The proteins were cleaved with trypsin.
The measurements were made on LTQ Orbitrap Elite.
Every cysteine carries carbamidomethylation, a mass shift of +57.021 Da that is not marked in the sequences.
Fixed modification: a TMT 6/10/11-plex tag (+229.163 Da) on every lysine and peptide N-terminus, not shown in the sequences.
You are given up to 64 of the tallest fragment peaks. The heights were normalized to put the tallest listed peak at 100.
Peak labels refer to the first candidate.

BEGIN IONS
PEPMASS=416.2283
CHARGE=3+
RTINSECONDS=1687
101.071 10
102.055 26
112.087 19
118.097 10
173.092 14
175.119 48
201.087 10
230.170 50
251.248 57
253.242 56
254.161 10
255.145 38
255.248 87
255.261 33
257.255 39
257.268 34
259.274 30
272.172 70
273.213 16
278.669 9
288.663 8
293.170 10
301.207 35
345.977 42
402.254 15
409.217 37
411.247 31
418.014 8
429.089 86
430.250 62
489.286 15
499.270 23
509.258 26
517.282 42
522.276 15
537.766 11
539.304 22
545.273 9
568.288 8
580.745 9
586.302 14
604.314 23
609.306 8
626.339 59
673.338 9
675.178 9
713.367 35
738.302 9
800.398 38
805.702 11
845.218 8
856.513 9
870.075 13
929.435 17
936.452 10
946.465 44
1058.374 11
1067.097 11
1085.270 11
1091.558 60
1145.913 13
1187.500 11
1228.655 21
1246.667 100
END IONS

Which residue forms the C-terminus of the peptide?
R, arginine.

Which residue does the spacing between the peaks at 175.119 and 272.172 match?
The gap is 97.053, which matches proline (P), residue mass 97.053.

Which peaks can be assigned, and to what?
1246.667 (precursor+), 272.172 (y(2)+), 430.250 (b(2)+), 626.339 (y(5)-NH3+), 230.170 (intact tag), 175.119 (y(1)+), 946.465 (y(8)+), 517.282 (b(3)+), 800.398 (y(7)-NH3+), 255.145 (y(2)-NH3+), 409.217 (y(7)++), 713.367 (y(6)-NH3+), 301.207 (b(1)+), 411.247 (y(3)-NH3+), 102.055 (Imm-E), 499.270 (b(3)-H2O+), 604.314 (b(4)+), 539.304 (y(4)-NH3+), 112.087 (Imm-R-NH3), 929.435 (y(8)-NH3+), 273.213 (a(1)+), 489.286 (a(3)+), 402.254 (a(2)+), 586.302 (b(4)-H2O+), 101.071 (Imm-Q), 254.161 (y(2)-H2O+), 673.338 (b(5)-H2O+), 278.669 (y(4)++)

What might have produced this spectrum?
AESSSQRPR (prob. 0.99)

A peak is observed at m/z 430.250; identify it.
The signal at m/z 430.250 is annotated b(2)+: the first 2 residues (AE), charge 1+.

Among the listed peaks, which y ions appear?
y1, y2, y4, y7 and y8.

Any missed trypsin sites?
Missed sites: 0.

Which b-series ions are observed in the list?
b1, b2, b3 and b4.